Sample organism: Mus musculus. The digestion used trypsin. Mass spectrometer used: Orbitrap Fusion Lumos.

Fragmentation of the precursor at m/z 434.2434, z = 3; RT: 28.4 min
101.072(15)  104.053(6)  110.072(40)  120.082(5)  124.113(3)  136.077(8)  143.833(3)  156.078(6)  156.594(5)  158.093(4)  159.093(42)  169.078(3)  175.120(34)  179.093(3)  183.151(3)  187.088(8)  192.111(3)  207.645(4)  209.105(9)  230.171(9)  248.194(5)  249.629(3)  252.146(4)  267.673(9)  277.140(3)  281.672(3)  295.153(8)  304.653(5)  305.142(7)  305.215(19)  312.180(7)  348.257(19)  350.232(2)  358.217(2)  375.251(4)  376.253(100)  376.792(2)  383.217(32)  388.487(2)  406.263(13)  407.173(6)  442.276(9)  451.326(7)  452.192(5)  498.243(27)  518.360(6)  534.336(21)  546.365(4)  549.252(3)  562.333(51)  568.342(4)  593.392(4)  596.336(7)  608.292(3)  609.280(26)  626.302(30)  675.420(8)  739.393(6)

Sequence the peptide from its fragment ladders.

Precursor: m/z 434.2434; charge: 3+; neutral mass: 1299.708 Da.

y series | from C-terminus | start H2O + H+ (19.018):
y1 175.120: +156.102 = R
y2 312.180: +137.060 = H
y3 383.217: +71.037 = A
y4 498.243: +115.026 = D
y5 626.302: +128.059 = Q
y6 739.393: +113.091 = L/I
Taking the last y ion from MH+ leaves 561.32 = a gap consistent with A + W, or E + Q, after taking off the terminal +304.21

We read the b series from the N-terminus, starting from a proton (1.007):
b1 376.253: +375.246 = A with the terminal +304.21
b2 562.333: +186.080 = W
b3 675.420: +113.087 = L/I

The peptide in the match is [TMTpro]-AWLQDAHR, at 1299.701 Da by calculation. The ladders do not distinguish L from I.

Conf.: secure
Fragment matches:
101.072,imm. Q
110.072,imm. H
156.594,y2^2
158.093,y1-17
159.093,imm. W
175.120,y1
192.111,y3^2
209.105,internal AH
249.629,y4^2
295.153,y2-17
304.653,y5-18^2
305.142,y5-17^2
305.215,intact tag
312.180,y2
348.257,a1
376.253,b1
383.217,y3
452.192,internal QDAH
498.243,y4
534.336,a2
562.333,b2
608.292,y5-18
609.280,y5-17
626.302,y5
675.420,b3
739.393,y6